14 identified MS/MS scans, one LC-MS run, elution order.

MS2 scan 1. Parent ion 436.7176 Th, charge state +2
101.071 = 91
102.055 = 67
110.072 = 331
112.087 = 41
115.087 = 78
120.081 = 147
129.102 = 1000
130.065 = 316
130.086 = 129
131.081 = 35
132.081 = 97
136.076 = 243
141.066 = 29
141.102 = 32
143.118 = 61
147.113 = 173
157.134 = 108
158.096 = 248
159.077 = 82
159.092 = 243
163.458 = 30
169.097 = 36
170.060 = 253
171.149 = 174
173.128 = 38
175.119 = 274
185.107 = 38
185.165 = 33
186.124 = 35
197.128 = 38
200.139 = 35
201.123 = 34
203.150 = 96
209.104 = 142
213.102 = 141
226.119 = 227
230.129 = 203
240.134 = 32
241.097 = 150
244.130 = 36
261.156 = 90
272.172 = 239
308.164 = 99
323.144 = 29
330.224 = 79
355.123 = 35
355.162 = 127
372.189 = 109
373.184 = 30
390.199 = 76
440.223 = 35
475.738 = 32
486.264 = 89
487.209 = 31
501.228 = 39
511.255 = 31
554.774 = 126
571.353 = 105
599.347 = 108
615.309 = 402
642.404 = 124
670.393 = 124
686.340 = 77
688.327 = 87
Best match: WAPQENK (very high)
Fragment ions: {"y1": 147.113, "y2": 261.156, "y3": 390.199, "y5": 615.309, "y6": 686.340, "y1-H2O": 129.102, "y1-NH3": 130.086, "y2-NH3": 244.130, "y3-H2O": 372.189, "y4-NH3": 501.228, "a2": 230.129, "PQE internal": 355.162, "imm(Q)": 101.071, "imm(E)": 102.055, "imm(W)": 159.092}

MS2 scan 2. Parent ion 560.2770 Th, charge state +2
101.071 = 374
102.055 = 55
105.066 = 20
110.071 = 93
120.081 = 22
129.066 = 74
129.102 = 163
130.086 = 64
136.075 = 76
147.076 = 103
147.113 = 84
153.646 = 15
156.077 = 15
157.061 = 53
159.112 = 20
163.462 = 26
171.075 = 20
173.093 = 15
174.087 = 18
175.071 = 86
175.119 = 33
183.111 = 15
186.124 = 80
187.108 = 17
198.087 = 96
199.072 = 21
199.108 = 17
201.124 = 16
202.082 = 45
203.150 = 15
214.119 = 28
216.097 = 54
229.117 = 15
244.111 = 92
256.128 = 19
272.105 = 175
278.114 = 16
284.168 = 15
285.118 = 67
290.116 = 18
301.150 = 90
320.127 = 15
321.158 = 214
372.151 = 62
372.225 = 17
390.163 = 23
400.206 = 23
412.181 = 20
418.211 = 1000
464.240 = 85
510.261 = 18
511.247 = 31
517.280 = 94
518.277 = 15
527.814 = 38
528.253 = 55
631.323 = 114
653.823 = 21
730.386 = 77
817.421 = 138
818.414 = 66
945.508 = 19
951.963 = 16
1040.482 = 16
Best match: SSQSVNVPC[+71.0371]K (high)
Fragment ions: {"y1": 147.113, "y2": 321.158, "y3": 418.211, "y4": 517.280, "y5": 631.323, "y6": 730.386, "y7": 817.421, "b2": 175.071, "b4": 390.163, "y1-H2O": 129.102, "y1-NH3": 130.086, "y7-H2O(2+)": 400.206, "y8-H2O(2+)": 464.240, "b2-H2O": 157.061, "b3-H2O": 285.118, "b4-H2O": 372.151, "a2": 147.076, "SV-CO internal": 159.112, "VN-CO internal": 186.124, "SV internal": 187.108, "SQ-H2O internal": 198.087, "VN internal": 214.119, "SQ internal": 216.097, "PC[+71.0371]-CO internal": 244.111, "PC[+71.0371] internal": 272.105, "SVN internal": 301.150, "imm(Q)": 101.071}

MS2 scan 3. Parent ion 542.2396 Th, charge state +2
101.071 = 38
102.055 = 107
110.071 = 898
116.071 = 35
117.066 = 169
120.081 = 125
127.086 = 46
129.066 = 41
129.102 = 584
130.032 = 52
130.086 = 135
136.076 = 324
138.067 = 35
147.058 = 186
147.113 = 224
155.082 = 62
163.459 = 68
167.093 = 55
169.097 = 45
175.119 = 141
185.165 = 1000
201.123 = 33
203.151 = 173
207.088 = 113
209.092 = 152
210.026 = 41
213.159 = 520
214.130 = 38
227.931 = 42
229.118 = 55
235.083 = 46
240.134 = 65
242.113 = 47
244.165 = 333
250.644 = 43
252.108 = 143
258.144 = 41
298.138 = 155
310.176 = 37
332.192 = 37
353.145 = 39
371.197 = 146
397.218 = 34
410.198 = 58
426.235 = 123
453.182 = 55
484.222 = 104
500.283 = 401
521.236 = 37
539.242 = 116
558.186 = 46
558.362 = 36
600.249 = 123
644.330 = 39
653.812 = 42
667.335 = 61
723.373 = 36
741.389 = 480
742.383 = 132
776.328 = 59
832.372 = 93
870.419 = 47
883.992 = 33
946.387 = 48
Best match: HNSNFC[+71.0371]YK (high)
Fragment ions: {"y1": 147.113, "y2": 310.176, "y3": 484.222, "y6": 832.372, "b2": 252.108, "b4": 453.182, "b5": 600.249, "y1-H2O": 129.102, "y1-NH3": 130.086, "b2-NH3": 235.083, "imm(H)": 110.071, "imm(F)": 120.081, "imm(Y)": 136.076}

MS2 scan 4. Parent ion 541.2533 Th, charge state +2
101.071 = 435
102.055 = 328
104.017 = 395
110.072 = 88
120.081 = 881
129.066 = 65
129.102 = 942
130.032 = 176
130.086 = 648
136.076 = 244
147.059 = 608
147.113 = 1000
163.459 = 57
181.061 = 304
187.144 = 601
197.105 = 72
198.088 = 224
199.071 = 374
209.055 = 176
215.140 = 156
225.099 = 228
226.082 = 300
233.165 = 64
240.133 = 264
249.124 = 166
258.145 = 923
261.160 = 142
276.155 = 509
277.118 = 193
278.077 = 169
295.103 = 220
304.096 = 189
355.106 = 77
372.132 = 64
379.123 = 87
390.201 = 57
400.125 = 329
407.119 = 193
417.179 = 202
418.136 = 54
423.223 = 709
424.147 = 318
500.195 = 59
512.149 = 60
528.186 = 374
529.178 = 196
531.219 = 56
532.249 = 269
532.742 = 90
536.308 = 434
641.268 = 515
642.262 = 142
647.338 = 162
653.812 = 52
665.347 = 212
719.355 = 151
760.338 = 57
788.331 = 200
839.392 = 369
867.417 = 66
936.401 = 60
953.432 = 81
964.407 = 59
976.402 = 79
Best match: QNC[+71.0371]ELFEK (high)
Fragment ions: {"y1": 147.113, "y2": 276.155, "y3": 423.223, "y4": 536.308, "y5": 665.347, "y6": 839.392, "y7": 953.432, "y1-H2O": 129.102, "y1-NH3": 130.086, "y2-H2O": 258.145, "y5-H2O": 647.338, "y7-NH3": 936.401, "b2-H2O": 225.099, "b2-NH3": 226.082, "b3-NH3": 400.125, "b4-H2O": 528.186, "b4-NH3": 529.178, "b5-H2O": 641.268, "b5-NH3": 642.262, "b6-H2O": 788.331, "a1": 101.071, "precursor-H2O(2+)": 532.249, "precursor-NH3(2+)": 532.742, "LF-CO internal": 233.165, "FE-CO internal": 249.124, "LF internal": 261.160, "FE internal": 277.118, "C[+71.0371]E internal": 304.096, "ELF internal": 390.201, "C[+71.0371]EL internal": 417.179, "NC[+71.0371]E internal": 418.136, "NC[+71.0371]EL internal": 531.219, "imm(E)": 102.055, "imm(F)": 120.081}

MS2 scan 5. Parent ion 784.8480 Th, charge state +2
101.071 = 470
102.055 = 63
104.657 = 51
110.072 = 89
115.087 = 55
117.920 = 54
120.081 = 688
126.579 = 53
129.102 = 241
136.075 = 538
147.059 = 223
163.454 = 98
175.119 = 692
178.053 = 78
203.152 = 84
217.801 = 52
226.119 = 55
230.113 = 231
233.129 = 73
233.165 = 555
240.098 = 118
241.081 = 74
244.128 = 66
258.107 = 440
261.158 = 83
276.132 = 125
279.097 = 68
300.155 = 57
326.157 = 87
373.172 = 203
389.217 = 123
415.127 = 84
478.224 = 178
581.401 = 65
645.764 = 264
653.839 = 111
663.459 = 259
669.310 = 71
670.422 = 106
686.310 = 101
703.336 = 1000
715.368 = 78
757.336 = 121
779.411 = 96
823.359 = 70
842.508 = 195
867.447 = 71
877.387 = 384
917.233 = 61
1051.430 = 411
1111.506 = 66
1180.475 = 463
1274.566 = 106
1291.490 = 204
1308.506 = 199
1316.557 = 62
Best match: LFQEC[+71.0371]C[+71.0371]PQSTDR (high)
Fragment ions: {"y1": 175.119, "y4": 478.224, "y6": 703.336, "y7": 877.387, "y8": 1051.430, "y9": 1180.475, "b2": 261.158, "b3": 389.217, "y6-NH3": 686.310, "y10-NH3": 1291.490, "y10-H2O(2+)": 645.764, "a2": 233.165, "PQ internal": 226.119, "QE-CO internal": 230.113, "QE-H2O internal": 240.098, "QE internal": 258.107, "FQ internal": 276.132, "imm(Q)": 101.071, "imm(E)": 102.055, "imm(F)": 120.081}

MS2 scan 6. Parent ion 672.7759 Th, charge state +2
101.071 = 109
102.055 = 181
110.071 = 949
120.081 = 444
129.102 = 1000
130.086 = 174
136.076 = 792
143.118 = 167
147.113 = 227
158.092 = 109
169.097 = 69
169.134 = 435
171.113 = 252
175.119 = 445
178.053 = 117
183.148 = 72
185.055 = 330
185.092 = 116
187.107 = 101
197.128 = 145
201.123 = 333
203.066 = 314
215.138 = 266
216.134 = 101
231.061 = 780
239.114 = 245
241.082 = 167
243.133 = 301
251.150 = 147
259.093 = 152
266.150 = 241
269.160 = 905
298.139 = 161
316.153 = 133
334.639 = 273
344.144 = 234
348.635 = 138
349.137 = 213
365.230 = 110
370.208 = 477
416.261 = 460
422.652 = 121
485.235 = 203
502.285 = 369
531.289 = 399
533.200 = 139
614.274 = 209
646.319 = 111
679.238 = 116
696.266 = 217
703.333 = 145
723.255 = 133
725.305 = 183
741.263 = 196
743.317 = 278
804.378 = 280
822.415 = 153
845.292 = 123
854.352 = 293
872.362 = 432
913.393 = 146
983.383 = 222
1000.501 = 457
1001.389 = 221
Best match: DDLEEEEDTHL (very high)
Fragment ions: {"y2": 269.160, "y3": 370.208, "y4": 485.235, "y5": 614.274, "y6": 743.317, "y7": 872.362, "b2": 231.061, "b3": 344.144, "y2-H2O": 251.150, "y6-H2O": 725.305, "y7-H2O": 854.352, "a2": 203.066, "a3": 316.153, "imm(E)": 102.055, "imm(H)": 110.071}

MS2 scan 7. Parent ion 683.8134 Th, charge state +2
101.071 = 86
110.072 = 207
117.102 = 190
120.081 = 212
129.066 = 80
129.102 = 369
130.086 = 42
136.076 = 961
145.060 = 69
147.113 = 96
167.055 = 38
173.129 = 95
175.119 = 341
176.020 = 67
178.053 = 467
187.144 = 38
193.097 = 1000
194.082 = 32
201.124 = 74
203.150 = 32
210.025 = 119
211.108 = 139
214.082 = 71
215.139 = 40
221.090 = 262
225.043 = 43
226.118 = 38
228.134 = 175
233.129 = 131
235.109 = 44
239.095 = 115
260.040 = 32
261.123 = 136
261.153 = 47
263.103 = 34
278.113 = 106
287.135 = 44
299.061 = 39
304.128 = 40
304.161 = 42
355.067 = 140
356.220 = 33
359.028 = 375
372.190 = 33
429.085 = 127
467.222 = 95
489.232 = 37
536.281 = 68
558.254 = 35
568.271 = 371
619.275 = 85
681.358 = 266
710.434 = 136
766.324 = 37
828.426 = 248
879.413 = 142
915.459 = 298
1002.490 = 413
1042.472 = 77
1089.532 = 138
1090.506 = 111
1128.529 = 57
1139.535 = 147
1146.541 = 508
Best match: GYGSSSFITYER (high)
Fragment ions: {"y1": 175.119, "y2": 304.161, "y3": 467.222, "y4": 568.271, "y5": 681.358, "y6": 828.426, "y7": 915.459, "y8": 1002.490, "y9": 1089.532, "y10": 1146.541, "b2": 221.090, "b3": 278.113, "y2-NH3": 287.135, "y10-H2O": 1128.529, "a2": 193.097, "GS internal": 145.060, "IT-CO internal": 187.144, "IT internal": 215.139, "SF internal": 235.109, "imm(F)": 120.081, "imm(Y)": 136.076}

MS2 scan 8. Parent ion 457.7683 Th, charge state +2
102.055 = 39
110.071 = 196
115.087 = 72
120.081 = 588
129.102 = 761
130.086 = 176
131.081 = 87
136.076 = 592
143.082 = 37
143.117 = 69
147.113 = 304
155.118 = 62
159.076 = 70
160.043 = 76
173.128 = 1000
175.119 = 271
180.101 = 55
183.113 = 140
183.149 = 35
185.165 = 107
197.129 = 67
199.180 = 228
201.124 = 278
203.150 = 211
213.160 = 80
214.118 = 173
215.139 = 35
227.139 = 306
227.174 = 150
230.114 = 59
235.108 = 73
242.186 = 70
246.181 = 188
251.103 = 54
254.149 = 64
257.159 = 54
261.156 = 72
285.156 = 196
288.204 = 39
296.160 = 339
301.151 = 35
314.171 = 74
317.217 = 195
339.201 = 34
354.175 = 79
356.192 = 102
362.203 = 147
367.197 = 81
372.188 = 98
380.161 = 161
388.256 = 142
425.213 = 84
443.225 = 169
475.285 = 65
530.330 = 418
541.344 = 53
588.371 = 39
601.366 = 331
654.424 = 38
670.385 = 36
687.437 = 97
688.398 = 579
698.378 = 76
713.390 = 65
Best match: (+42.01)-ALSAAAAAVK (very high)
Fragment ions: {"y1": 147.113, "y2": 246.181, "y3": 317.217, "y4": 388.256, "y6": 530.330, "y7": 601.366, "y8": 688.398, "b2": 227.139, "b3": 314.171, "y1-H2O": 129.102, "y1-NH3": 130.086, "y8-H2O": 670.385, "b3-H2O": 296.160, "b4-H2O": 367.197, "AAA internal": 214.118, "SAA internal": 230.114, "AAAA internal": 285.156, "SAAA internal": 301.151}

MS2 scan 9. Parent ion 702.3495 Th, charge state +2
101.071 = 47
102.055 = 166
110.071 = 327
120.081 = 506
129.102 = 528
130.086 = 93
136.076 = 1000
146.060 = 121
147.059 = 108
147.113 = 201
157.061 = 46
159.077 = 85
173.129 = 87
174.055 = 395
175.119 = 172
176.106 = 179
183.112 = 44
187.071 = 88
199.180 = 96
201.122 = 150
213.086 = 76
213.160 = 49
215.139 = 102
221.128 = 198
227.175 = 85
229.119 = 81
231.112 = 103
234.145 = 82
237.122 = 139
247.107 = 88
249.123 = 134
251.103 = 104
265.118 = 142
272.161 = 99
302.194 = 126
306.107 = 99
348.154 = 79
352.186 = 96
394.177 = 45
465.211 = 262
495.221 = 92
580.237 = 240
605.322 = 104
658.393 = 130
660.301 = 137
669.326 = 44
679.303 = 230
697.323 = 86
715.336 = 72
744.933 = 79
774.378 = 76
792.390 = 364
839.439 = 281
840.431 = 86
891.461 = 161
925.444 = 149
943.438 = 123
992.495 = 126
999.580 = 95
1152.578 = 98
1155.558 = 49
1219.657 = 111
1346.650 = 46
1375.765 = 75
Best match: FTYTVLVDGC[+71.0371]SK (high)
Fragment ions: {"y1": 147.113, "y2": 234.145, "y4": 465.211, "y5": 580.237, "y6": 679.303, "y7": 792.390, "y8": 891.461, "y9": 992.495, "y10": 1155.558, "b2": 249.123, "y1-H2O": 129.102, "y1-NH3": 130.086, "y7-H2O": 774.378, "b2-H2O": 231.112, "b3-H2O": 394.177, "b4-H2O": 495.221, "a2": 221.128, "TV-CO internal": 173.129, "TV-H2O internal": 183.112, "TV internal": 201.122, "VL internal": 213.160, "TY-CO internal": 237.122, "TY-H2O internal": 247.107, "TY internal": 265.118, "imm(F)": 120.081, "imm(Y)": 136.076}

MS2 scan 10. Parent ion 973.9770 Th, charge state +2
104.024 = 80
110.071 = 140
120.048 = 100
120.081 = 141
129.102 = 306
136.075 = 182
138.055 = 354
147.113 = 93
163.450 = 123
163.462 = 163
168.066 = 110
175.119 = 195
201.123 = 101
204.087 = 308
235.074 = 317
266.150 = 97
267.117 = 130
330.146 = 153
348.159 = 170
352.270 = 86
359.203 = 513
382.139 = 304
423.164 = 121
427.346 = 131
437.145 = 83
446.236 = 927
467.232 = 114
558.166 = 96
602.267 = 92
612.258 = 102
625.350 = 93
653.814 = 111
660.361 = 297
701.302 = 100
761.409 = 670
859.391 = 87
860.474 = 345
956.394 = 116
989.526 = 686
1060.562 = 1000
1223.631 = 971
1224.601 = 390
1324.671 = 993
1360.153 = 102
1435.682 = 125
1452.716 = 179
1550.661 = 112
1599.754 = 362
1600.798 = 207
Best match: ISM(+15.99)FQTYAEVTTISPSR (very high)
Fragment ions: {"y1": 175.119, "y3": 359.203, "y4": 446.236, "y6": 660.361, "y7": 761.409, "y8": 860.474, "y9": 989.526, "y10": 1060.562, "y11": 1223.631, "y12": 1324.671, "y13": 1452.716, "b2": 201.123, "b3": 348.159, "b3-H2O": 330.146, "SM(+15.99) internal": 235.074, "imm(F)": 120.081, "imm(Y)": 136.075}

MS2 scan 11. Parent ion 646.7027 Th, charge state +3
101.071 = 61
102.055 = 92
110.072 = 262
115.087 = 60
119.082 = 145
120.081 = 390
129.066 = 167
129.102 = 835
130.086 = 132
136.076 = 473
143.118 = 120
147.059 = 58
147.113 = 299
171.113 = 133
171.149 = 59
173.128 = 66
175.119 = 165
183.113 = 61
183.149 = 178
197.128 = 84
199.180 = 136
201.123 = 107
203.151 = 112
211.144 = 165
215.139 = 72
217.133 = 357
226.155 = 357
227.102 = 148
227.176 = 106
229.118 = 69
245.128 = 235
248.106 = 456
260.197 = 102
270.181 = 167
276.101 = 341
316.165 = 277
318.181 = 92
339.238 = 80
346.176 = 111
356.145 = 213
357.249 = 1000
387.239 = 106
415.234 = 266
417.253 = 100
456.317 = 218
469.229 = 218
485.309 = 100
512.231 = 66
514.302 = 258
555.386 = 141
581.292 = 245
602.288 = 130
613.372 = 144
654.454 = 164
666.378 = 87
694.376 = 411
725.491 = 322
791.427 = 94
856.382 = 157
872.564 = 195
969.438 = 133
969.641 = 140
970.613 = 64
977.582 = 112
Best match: TC[+71.0371]PKPEELPFAVVVPLK (high)
Fragment ions: {"y1": 147.113, "y2": 260.197, "y3": 357.249, "y4": 456.317, "y5": 555.386, "y6": 654.454, "y7": 725.491, "y8": 872.564, "y9(2+)": 485.309, "b2": 276.101, "b7": 856.382, "b14(2+)": 791.427, "y1-H2O": 129.102, "y1-NH3": 130.086, "y3-H2O": 339.238, "a2": 248.106, "AVV internal": 270.181, "PFA internal": 316.165, "FAV internal": 318.181, "PEE internal": 356.145, "PFAV internal": 415.234, "FAVV internal": 417.253, "PEEL internal": 469.229, "PFAVV internal": 514.302, "PKPEE internal": 581.292, "PFAVVV internal": 613.372, "PKPEEL internal": 694.376, "imm(E)": 102.055, "imm(F)": 120.081}

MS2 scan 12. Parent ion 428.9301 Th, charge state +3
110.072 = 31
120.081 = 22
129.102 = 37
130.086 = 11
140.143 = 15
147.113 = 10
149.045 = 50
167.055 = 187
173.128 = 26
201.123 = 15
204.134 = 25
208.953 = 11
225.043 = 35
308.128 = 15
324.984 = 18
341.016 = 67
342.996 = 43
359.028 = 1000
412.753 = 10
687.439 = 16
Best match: LSLFHSIVALGK (high)
Fragment ions: {"y1": 147.113, "y2": 204.134, "y7": 687.439, "y8(2+)": 412.753, "b2": 201.123, "y1-H2O": 129.102, "y1-NH3": 130.086, "a2": 173.128, "imm(H)": 110.072, "imm(F)": 120.081}

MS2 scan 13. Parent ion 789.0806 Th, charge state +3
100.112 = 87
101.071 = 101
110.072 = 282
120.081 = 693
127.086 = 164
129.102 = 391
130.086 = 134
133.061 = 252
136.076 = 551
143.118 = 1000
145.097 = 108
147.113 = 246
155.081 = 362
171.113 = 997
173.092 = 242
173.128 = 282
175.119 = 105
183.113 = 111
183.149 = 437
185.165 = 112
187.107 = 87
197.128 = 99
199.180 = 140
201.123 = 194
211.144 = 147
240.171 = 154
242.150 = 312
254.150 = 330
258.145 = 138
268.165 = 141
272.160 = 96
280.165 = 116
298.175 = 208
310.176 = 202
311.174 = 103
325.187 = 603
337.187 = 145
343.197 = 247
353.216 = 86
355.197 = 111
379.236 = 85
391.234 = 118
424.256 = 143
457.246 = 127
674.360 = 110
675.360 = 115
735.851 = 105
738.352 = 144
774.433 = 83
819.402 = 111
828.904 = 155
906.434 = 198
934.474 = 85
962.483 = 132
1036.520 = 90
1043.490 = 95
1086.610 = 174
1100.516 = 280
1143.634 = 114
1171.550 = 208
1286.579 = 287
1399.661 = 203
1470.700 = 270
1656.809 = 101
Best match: AVATVGPISVAIDAGHSSFQFYK (very high)
Fragment ions: {"y1": 147.113, "y2": 310.176, "y3": 457.246, "y6": 819.402, "y7": 906.434, "y8": 1043.490, "y9": 1100.516, "y10": 1171.550, "y11": 1286.579, "y12": 1399.661, "y13": 1470.700, "y13(2+)": 735.851, "y15": 1656.809, "y15(2+)": 828.904, "y18(2+)": 962.483, "b2": 171.113, "b3": 242.150, "b4": 343.197, "y1-H2O": 129.102, "y1-NH3": 130.086, "b4-H2O": 325.187, "b5-H2O": 424.256, "a2": 143.118, "GP-CO internal": 127.086, "AT-CO internal": 145.097, "GP internal": 155.081, "AT internal": 173.092, "TV-CO internal": 173.128, "TV-H2O internal": 183.113, "PI-CO internal": 183.149, "SV internal": 187.107, "TV internal": 201.123, "PI internal": 211.144, "VGP internal": 254.150, "TVG internal": 258.145, "GPI internal": 268.165, "VAT internal": 272.160, "PIS-H2O internal": 280.165, "PIS internal": 298.175, "TVGP internal": 355.197, "imm(Q)": 101.071, "imm(H)": 110.072, "imm(F)": 120.081, "imm(Y)": 136.076}

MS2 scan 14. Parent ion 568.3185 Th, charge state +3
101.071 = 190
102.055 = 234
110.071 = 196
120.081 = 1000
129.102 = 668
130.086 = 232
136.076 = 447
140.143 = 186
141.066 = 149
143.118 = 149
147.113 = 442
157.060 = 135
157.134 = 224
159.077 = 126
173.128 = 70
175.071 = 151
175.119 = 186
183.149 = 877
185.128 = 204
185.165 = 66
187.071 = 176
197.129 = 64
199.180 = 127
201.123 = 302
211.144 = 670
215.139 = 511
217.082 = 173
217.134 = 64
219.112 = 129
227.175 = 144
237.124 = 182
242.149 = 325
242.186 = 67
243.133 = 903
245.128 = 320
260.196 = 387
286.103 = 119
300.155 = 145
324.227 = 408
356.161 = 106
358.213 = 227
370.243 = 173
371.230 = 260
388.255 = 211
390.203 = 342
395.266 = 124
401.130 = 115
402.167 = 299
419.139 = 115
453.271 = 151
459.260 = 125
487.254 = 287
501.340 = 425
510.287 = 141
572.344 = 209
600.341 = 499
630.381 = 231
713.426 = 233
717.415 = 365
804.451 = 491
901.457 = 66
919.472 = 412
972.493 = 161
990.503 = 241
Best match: IEFPILADSSELQLK (high)
Fragment ions: {"y1": 147.113, "y2": 260.196, "y3": 388.255, "y4": 501.340, "y5": 630.381, "y6": 717.415, "y7": 804.451, "y8": 919.472, "y9": 990.503, "b2": 243.133, "b3": 390.203, "b4": 487.254, "b5": 600.341, "b6": 713.426, "y1-H2O": 129.102, "y1-NH3": 130.086, "y2-H2O": 242.186, "y3-H2O": 370.243, "y3-NH3": 371.230, "y8-H2O": 901.457, "y9-H2O": 972.493, "a2": 215.139, "a4": 459.260, "a5": 572.344, "SS-H2O internal": 157.060, "LA-CO internal": 157.134, "AD-CO internal": 159.077, "SS internal": 175.071, "PI-CO internal": 183.149, "LA internal": 185.128, "AD internal": 187.071, "IL-CO internal": 199.180, "PI internal": 211.144, "SE internal": 217.082, "FP-CO internal": 217.134, "IL internal": 227.175, "LQ internal": 242.149, "FP internal": 245.128, "LAD internal": 300.155, "PIL internal": 324.227, "FPI internal": 358.213, "PILA internal": 395.266, "DSSE internal": 419.139, "imm(Q)": 101.071, "imm(E)": 102.055, "imm(F)": 120.081}

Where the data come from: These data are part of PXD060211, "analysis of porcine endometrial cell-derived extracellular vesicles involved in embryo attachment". The sample comes from Sus scrofa domesticus. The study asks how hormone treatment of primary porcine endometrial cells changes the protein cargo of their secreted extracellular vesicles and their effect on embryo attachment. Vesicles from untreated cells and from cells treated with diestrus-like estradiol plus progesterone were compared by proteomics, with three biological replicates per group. Sample details: strain: primary endometrial cells; material: extracellular vesicles from cell culture medium; medium: DMEM without fetal bovine serum. Protein cleavage by trypsin. Acquired on Q Exactive.